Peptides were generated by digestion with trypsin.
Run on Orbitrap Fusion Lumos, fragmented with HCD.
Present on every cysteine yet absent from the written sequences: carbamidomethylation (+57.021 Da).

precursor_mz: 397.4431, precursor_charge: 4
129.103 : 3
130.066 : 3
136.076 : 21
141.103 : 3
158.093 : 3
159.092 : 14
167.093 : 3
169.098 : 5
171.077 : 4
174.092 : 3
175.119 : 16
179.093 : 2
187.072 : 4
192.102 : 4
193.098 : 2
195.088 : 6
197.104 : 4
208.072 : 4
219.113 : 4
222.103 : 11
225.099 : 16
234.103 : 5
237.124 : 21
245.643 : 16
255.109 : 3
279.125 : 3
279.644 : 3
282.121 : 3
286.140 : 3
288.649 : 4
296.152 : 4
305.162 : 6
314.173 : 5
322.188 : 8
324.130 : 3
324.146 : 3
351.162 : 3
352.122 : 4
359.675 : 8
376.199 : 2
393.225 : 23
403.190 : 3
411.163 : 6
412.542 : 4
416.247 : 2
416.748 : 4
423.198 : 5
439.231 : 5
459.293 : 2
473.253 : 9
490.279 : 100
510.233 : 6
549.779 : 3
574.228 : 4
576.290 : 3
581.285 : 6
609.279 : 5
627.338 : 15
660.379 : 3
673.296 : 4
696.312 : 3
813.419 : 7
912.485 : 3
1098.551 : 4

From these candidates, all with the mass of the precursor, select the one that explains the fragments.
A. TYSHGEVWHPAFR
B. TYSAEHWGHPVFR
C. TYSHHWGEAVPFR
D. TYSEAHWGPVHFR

Result: A, TYSHGEVWHPAFR.

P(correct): 99%
Ions assigned: 175.119 y(1)+ | 322.188 y(2)+ | 393.225 y(3)+ | 490.279 y(4)+ | 245.643 y(4)++ | 627.338 y(5)+ | 314.173 y(5)++ | 813.419 y(6)+ | 912.485 y(7)+ | 1098.551 y(9)+ | 549.779 y(9)++ | 412.542 y(10)+++ | 158.093 y(1)-NH3+ | 305.162 y(2)-NH3+ | 376.199 y(3)-NH3+ | 473.253 y(4)-NH3+ | 237.124 a(2)+ | 141.103 int. PA-CO | 167.093 int. HG-CO | 169.098 int. PA | 187.072 int. GE | 195.088 int. HG | 197.104 int. SH-CO | 219.113 int. AF | 225.099 int. SH | 282.121 int. SHG | 286.140 int. GEV | 296.152 int. WH-CO | 324.130 int. HGE | 324.146 int. WH | 411.163 int. SHGE | 423.198 int. HGEV | 136.076 Y immonium | 159.092 W immonium